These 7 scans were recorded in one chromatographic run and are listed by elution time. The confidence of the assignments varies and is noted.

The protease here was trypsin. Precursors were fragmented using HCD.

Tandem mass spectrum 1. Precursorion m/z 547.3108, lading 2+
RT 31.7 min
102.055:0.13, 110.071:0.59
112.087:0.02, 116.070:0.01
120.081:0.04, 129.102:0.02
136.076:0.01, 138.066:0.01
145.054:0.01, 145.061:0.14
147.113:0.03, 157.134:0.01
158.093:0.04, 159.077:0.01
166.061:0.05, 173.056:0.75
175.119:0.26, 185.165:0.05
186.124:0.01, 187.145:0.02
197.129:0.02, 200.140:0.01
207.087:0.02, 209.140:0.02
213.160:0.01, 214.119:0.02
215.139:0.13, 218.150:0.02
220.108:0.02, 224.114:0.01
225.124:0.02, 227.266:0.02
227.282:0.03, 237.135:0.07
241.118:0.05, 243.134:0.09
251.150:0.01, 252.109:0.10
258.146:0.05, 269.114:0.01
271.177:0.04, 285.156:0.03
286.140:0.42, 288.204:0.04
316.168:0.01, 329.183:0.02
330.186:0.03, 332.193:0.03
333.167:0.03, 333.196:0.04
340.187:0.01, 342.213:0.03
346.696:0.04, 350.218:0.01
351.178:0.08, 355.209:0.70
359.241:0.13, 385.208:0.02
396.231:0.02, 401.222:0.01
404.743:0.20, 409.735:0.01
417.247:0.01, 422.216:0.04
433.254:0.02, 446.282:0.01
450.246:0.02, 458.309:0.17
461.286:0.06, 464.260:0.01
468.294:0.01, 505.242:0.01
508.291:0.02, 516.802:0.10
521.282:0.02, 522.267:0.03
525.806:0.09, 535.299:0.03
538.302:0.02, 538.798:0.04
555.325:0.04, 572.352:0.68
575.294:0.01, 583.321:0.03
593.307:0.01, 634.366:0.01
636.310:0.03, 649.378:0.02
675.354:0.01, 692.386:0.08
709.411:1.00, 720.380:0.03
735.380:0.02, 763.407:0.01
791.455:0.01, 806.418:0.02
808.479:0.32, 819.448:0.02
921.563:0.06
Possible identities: unknown

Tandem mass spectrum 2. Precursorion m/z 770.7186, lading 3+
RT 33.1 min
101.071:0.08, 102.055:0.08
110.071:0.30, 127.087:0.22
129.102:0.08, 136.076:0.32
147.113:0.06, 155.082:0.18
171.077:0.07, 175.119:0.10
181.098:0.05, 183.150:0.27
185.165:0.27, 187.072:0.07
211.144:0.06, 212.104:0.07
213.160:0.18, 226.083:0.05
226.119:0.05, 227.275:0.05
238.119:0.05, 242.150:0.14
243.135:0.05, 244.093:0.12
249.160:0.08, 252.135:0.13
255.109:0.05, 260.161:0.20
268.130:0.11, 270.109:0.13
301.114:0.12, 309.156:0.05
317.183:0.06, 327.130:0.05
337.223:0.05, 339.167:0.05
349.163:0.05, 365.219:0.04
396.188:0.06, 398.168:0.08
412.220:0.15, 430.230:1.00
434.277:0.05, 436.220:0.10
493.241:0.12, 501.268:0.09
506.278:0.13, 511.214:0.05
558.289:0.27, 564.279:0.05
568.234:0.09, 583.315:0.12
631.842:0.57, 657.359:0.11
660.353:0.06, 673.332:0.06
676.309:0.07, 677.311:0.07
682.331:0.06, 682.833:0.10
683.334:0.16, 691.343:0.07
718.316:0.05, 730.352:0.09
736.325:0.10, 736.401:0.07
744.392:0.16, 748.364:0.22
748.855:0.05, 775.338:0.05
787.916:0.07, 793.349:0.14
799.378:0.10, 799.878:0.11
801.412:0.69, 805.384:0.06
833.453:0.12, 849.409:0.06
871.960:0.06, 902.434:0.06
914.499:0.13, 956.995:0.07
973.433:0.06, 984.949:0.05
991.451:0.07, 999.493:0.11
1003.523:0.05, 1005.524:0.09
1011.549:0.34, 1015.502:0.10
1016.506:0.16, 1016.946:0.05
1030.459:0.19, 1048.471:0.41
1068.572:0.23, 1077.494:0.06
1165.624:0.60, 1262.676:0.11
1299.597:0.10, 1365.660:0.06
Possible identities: no reliable match

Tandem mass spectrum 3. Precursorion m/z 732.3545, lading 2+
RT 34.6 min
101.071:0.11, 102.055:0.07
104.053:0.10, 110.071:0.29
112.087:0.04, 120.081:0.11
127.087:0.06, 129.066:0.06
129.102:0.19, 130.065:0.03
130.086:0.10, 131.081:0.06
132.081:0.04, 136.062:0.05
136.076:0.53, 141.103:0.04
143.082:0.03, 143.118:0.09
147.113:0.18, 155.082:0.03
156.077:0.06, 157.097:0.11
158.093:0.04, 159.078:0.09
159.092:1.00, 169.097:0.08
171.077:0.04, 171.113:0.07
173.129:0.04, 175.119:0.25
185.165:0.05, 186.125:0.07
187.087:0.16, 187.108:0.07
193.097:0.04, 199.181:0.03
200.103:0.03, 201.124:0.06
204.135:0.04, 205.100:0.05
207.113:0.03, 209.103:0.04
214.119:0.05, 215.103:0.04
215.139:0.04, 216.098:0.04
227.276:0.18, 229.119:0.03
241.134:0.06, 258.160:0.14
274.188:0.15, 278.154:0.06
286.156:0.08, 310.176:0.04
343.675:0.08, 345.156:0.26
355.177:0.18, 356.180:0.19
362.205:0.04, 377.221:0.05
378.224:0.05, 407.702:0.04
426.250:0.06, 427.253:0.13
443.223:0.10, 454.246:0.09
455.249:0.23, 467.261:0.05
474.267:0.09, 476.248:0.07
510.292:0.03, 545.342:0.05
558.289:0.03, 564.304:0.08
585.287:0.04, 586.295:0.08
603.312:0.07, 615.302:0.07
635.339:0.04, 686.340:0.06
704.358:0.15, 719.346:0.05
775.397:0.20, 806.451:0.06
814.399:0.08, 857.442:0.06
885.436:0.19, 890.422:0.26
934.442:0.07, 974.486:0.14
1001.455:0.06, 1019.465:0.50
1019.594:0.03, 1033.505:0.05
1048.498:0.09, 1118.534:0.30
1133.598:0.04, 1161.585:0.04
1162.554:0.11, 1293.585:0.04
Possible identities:
1. SAWVEDATEAEVR selected as M+1 - 90%
Mods: none
Elemental formula: C62H95N17O24
Matched peaks:
m/z 102.055: imm(E)
m/z 112.087: imm(R-NH3)
m/z 131.081: a2
m/z 158.093: y1-NH3
m/z 159.078: b2
m/z 159.092: imm(W)
m/z 175.119: y1
m/z 274.188: y2
m/z 343.675: y6-H2O²⁺
m/z 345.156: b3
m/z 474.267: y4
m/z 603.312: y5
m/z 704.358: y6
m/z 775.397: y7
m/z 890.422: y8
m/z 1001.455: y9-H2O
m/z 1019.465: y9
m/z 1118.534: y10

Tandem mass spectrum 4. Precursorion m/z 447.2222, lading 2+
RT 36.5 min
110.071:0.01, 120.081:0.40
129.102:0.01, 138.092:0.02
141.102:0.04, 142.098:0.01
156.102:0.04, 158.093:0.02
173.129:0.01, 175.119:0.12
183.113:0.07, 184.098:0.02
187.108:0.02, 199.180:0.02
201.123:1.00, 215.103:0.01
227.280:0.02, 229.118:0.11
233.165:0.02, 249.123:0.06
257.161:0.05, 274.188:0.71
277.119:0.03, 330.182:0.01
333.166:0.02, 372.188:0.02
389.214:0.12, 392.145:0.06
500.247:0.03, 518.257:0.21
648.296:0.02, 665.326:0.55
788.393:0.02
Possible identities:
1. DLFEDVR - 90%
Mods: none
Elemental formula: C39H60N10O14
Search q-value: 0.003
Matched peaks:
m/z 120.081: imm(F)
m/z 158.093: y1-NH3
m/z 175.119: y1
m/z 187.108: internal DV-CO
m/z 201.123: a2
m/z 215.103: internal DV
m/z 229.118: b2
m/z 249.123: internal FE-CO
m/z 257.161: y2-NH3
m/z 274.188: y2
m/z 277.119: internal FE
m/z 333.166: y5²⁺
m/z 372.188: y3-NH3
m/z 389.214: y3
m/z 392.145: internal FED
m/z 500.247: y4-H2O
m/z 518.257: y4
m/z 648.296: y5-NH3
m/z 665.326: y5

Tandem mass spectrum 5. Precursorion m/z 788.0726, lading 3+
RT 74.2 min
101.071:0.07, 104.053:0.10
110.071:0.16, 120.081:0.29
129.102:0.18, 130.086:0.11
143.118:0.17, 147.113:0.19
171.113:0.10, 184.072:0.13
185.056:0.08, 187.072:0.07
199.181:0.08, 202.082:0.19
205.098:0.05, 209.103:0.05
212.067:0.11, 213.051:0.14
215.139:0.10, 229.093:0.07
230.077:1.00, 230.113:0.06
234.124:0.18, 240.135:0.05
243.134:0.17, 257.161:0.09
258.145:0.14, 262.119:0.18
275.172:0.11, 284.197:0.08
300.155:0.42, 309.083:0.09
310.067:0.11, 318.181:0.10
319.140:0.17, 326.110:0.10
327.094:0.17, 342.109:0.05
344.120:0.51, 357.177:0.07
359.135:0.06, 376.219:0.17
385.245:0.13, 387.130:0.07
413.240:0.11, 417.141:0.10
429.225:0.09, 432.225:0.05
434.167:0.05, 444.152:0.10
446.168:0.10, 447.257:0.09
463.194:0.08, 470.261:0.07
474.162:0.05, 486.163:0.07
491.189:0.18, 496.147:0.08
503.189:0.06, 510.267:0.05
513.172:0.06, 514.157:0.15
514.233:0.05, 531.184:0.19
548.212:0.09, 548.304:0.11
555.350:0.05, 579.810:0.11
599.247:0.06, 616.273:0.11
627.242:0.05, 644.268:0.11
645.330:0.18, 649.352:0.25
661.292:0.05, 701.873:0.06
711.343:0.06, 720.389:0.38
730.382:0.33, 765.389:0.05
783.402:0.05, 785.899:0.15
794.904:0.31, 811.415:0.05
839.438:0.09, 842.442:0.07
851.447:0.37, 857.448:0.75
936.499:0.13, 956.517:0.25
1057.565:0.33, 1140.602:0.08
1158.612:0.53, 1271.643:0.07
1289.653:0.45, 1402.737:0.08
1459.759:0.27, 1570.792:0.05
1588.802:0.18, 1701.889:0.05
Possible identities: no peptide assigned

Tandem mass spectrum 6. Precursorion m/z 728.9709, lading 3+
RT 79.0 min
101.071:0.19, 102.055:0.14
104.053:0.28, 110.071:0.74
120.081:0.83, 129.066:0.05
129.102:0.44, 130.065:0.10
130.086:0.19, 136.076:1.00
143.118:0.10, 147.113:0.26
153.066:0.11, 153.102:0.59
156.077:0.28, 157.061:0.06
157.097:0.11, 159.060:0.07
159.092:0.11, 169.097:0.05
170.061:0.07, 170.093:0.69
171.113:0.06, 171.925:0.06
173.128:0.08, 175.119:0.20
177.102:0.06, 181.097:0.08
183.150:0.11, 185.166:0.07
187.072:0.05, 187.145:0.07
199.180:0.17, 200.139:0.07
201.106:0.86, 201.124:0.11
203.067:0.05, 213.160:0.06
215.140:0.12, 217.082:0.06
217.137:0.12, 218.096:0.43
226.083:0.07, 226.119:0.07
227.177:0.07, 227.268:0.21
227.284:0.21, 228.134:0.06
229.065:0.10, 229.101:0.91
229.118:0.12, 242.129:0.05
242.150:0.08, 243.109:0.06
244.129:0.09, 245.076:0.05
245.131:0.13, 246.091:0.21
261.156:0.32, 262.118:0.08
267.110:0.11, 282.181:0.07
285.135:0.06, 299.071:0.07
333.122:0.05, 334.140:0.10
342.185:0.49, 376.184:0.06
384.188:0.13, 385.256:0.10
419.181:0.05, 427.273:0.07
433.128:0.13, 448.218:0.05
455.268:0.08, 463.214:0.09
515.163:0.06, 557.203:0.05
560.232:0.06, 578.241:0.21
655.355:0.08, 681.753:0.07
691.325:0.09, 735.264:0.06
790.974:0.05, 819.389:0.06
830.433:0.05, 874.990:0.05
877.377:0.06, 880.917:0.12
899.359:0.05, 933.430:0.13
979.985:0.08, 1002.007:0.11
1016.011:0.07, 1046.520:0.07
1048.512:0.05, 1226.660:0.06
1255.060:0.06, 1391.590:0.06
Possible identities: not identified

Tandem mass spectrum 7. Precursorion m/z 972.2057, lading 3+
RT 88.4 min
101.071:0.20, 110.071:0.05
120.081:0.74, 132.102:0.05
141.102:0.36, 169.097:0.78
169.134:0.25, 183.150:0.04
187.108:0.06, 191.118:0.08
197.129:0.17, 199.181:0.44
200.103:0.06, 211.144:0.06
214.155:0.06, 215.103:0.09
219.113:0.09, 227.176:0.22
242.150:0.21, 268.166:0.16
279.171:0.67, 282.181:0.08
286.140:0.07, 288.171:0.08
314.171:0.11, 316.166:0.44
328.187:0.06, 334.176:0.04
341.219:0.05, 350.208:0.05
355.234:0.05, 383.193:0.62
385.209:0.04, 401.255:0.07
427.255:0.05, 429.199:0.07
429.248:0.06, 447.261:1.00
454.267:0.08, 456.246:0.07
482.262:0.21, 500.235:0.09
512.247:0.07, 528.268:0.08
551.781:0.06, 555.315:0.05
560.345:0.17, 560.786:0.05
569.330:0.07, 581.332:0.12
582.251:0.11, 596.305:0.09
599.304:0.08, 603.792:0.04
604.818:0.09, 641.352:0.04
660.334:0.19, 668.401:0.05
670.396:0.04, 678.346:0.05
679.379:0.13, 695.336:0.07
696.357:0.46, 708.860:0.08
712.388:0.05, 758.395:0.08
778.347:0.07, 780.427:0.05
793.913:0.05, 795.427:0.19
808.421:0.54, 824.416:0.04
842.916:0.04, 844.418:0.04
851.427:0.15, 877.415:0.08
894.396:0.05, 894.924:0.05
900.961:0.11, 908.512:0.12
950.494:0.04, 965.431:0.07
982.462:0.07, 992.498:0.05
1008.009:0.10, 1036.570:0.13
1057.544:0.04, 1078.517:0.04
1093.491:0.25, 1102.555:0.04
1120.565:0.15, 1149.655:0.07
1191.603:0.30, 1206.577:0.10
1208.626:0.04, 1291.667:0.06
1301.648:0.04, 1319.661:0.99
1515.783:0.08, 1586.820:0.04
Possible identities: not identified